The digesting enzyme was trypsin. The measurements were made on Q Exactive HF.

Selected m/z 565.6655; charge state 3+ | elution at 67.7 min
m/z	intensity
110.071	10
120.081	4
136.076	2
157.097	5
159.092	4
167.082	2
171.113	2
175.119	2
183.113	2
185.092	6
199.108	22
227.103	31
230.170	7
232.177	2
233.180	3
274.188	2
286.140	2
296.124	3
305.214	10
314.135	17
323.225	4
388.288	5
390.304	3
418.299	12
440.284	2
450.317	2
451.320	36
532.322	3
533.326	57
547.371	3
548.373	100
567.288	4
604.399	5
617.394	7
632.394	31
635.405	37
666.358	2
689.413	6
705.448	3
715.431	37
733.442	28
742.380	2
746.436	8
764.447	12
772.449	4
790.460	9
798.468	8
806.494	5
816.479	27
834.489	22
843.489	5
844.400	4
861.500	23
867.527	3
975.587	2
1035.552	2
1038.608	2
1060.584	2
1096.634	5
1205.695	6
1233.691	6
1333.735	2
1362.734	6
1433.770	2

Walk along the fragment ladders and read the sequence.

The precursor at m/z 565.6655 with charge 3+ has a neutral mass of 1693.975 Da.

The y ions, taken from the C-terminus, build up from water plus a proton (19.018):
y1 451.320: +432.302 = K(+304.21)
y2 548.373: +97.053 = P
y3 635.405: +87.032 = S
y4 764.447: +129.042 = E
y5 861.500: +97.053 = P
What remains between the final y ion and the whole peptide (MH+)? 833.48 = an unassigned stretch

Here is the b series, read from the N-terminus and starting from a proton (1.007):
b1 418.299: +417.292 = L/I with the terminal +304.21
b2 533.326: +115.027 = D
b3 632.394: +99.068 = V
b4 733.442: +101.048 = T
b5 834.489: +101.047 = T
b7 1060.584: +226.095 = tentatively E + P, order unknown
Delta mass, final b ion to full peptide (MH+ minus water): 616.39 = an unassigned stretch

The assignment is (+304.21)-LDVTTPESPK(+304.21), and calculation gives its mass as 1693.975 Da. Caveat: nothing in these steps tells L from I.

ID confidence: high
Identified fragments:
y1 451.320
y2 548.373
y3 635.405
y4 764.447
y5 861.500
b1 418.299
b2 533.326
b3 632.394
b4 733.442
b5 834.489
b7 1060.584
y3-H2O 617.394
y4-H2O 746.436
y5-H2O 843.489
b4-H2O 715.431
b5-H2O 816.479
a1 390.304
a3 604.399
a4 705.448
a5 806.494
internal SP-CO 157.097
internal SP-H2O 167.082
internal TP-CO 171.113
internal SP 185.092
internal TP 199.108
internal PE 227.103
internal PES-H2O 296.124
internal PES 314.135
whole tag 305.214